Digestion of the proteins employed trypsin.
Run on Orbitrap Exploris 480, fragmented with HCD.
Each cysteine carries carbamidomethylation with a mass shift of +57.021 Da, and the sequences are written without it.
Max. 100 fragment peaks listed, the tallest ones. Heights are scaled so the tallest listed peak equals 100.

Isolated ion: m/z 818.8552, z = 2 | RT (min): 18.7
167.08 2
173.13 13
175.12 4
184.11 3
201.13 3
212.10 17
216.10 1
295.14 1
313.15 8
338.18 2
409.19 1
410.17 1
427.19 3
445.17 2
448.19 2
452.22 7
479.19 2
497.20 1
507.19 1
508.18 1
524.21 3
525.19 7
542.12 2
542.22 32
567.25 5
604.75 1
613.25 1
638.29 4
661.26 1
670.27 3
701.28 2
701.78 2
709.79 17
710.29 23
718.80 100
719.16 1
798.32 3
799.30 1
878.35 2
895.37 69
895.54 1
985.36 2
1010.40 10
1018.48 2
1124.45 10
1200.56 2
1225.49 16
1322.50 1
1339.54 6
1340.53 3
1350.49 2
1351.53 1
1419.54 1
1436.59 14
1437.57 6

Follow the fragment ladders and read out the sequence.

Since the precursor at m/z 818.8552 has charge 2+, its neutral mass is 1635.696 Da.

Reading from the C-terminal end, the y series starts at water plus a proton (19.018):
y1 175.12: +156.10 = R
y2 338.18: +163.06 = Y
y3 452.22: +114.04 = N
y4 567.25: +115.03 = D
y5 638.29: +71.04 = A
y6 798.32: +160.03 = C(+57.02)
y7 895.37: +97.05 = P
y8 1010.40: +115.03 = D
y9 1124.45: +114.05 = N
y10 1225.49: +101.04 = T
y11 1339.54: +114.05 = N
y12 1436.59: +97.05 = P
Intact peptide (MH+) less the final y ion: 200.11 = a gap that may be L/I + S, or T + V (this step gives no order)

These singly charged ions give only part of the sequence: <gap 200.11>PNTNDPCADNYR.

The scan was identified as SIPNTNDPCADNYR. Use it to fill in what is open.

- SI: calculated 200.116, observed 200.11
Its calculated mass is 1635.695 Da, and the precursor gives 1635.696.

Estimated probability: 99%
Fragment annotation:
a2+: 173.13
y1+: 175.12
internal PN-CO: 184.11
b2+: 201.13
internal PN: 212.10
internal NT: 216.10
internal PNT-H2O: 295.14
internal PNT: 313.15
y2+: 338.18
internal PNTN: 427.19
internal NTND: 445.17
y7++: 448.19
y3+: 452.22
y8-NH3++: 497.20
internal PNTND: 542.22
y4+: 567.25
y10-NH3++: 604.75
y10++: 613.25
y5+: 638.29
y11-H2O++: 661.26
y11++: 670.27
y12-H2O++: 709.79
y12-NH3++: 710.29
y12++: 718.80
y6+: 798.32
y7-NH3+: 878.35
y7+: 895.37
y8+: 1010.40
y9+: 1124.45
y10+: 1225.49
y11-NH3+: 1322.50
y11+: 1339.54
y12-NH3+: 1419.54
y12+: 1436.59